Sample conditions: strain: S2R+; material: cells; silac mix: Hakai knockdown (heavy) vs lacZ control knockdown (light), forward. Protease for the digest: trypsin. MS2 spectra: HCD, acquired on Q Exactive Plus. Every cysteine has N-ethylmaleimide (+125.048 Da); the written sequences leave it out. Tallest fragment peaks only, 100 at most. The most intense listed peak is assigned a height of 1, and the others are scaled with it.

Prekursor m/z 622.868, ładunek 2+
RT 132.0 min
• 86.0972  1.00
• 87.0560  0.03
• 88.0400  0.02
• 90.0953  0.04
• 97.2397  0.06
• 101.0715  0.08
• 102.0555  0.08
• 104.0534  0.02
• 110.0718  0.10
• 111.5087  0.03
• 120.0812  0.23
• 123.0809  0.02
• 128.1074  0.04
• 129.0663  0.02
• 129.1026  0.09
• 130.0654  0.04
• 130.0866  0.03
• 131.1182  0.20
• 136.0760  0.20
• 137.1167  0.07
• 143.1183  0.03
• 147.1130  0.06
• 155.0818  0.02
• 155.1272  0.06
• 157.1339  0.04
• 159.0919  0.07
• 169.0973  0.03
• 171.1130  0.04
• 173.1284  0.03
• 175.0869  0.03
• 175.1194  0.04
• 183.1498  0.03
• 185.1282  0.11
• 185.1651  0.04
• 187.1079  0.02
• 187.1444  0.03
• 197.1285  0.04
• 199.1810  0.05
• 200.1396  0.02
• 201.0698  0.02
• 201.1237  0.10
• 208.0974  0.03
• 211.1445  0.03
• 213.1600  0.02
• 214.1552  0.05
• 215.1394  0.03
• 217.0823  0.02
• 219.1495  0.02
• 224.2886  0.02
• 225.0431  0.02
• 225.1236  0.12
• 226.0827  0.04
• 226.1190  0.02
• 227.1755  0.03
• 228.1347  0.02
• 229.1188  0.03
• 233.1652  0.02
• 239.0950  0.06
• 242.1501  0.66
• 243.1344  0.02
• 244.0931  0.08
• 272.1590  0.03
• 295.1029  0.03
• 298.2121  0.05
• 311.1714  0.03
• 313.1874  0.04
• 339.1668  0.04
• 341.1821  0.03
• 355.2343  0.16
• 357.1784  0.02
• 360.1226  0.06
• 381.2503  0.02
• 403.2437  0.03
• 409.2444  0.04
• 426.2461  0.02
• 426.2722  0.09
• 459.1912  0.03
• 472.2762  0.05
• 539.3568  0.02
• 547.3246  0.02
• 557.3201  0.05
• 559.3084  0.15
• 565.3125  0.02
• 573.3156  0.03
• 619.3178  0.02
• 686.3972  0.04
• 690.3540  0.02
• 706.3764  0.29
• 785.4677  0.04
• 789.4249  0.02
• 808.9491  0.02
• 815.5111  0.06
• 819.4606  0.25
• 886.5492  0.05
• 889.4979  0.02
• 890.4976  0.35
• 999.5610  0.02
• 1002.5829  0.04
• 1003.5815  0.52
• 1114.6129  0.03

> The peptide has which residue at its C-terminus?
Arginine, i.e. R.

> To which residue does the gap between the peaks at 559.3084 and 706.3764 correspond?
The step is 147.0680; phenylalanine (F) has residue mass 147.0684 and matches it.

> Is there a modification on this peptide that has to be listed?
Yes. Reportable: a heavy SILAC label on R11.

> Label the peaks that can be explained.
y1+ +R[Label:13C(6)15N(4)] = 185.1282, y2+ +S = 272.1590, y4+ +SL = 472.2762, y5+ +S = 559.3084, y6+ +F = 706.3764, y7+ +L = 819.4606, y8+ +A = 890.4976, y9+ +L = 1003.5815, b2+ +LQ = 242.1501, b3+ +L = 355.2343, b4+ +A = 426.2722, b5+ +L = 539.3568, y10-NH3+ = 1114.6129, y10-H2O++ = 557.3201, b2-NH3+ = 225.1236, b4-NH3+ = 409.2444, a2+ = 214.1552, internal SL-CO = 173.1284, internal SL = 201.1237, internal LAL = 298.2121, internal QLA = 313.1874, imm. L/I = 86.0972, imm. Q = 101.0715, imm. F = 120.0812

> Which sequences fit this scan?
LQLALFSSLSR[Label:13C(6)15N(4)] (prob. 0.99)

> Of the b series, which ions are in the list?
b2, b3, b4 and b5.

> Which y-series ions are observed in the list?
y1, y2, y4, y5, y6, y7, y8 and y9.

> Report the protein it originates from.
Lipid scramblase CLPTM1L (Dmel\CG4332, Q9VYG3), residues 50 to 60.

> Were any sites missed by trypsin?
Count: 0.